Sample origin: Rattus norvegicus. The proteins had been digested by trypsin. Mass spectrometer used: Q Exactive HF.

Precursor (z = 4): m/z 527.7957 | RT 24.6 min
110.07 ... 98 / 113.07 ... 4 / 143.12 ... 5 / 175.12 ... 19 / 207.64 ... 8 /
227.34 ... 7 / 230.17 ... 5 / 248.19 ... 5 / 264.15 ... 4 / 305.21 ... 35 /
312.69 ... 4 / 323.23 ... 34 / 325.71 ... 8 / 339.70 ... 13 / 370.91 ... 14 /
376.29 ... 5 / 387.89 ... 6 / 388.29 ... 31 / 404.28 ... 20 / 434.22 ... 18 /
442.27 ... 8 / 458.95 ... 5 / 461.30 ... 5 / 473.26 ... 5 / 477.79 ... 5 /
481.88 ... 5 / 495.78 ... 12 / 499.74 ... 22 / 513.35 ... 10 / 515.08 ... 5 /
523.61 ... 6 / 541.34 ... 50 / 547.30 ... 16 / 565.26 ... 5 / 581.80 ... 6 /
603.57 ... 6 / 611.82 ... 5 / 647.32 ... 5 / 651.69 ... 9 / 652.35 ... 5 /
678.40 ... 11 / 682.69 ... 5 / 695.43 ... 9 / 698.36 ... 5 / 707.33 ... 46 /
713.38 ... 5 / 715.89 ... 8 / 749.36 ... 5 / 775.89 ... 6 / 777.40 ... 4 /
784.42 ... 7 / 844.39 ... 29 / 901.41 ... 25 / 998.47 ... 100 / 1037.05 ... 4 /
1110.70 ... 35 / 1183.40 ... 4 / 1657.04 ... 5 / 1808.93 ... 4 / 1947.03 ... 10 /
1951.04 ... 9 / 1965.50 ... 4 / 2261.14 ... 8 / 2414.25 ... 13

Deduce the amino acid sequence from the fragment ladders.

For the precursor at m/z 527.7957 in charge state 4+, the neutral mass is 2107.154 Da.

y series | from C-terminus | start H2O + H+ (19.018):
y1 175.12: +156.10 = R
y 434.22: +259.10 = tentatively C(+57.02) + V, or M + Q, order unknown
y 547.30: +113.08 = L/I
y 707.33: +160.03 = C(+57.02)
y 844.39: +137.06 = H
y 901.41: +57.02 = G
y 998.47: +97.06 = P
Mass difference, last y ion to MH+: 1109.69 = residues left unassigned

Stepping through the b ions from the N-terminus, beginning from a proton (1.007):
b1 404.28: +403.27 = V with the terminal +304.21
b2 541.34: +137.06 = H
b3 678.40: +137.06 = H
b4 1110.70: +432.30 = K(+304.21)

Putting the steps together: [TMTpro]-VHHK[TMTpro]PGHC[Carbamidomethyl]L[gap 259.10]R. This is not a full sequence. I and L are not distinguished.

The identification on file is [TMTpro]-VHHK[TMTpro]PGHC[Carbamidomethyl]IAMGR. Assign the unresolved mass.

AMG weighs 259.099, for the gap of 259.10.
Whole peptide: calculated 2107.154 Da, measured 2107.154.

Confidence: 0.99
Peak assignments: y1+ (175.12), y4+ (434.22), y5+ (547.30), y6+ (707.33), y7+ (844.39), y8+ (901.41), y9+ (998.47), y9++ (499.74), y10++ (715.89), y11++ (784.42), b1+ (404.28), b2+ (541.34), b3+ (678.40), b3++ (339.70), b4+ (1110.70), b4+++ (370.91), a1+ (376.29), a2+ (513.35), internal PGHC[Carbamidomethyl]I (565.26), immonium H (110.07), intact tag (305.21)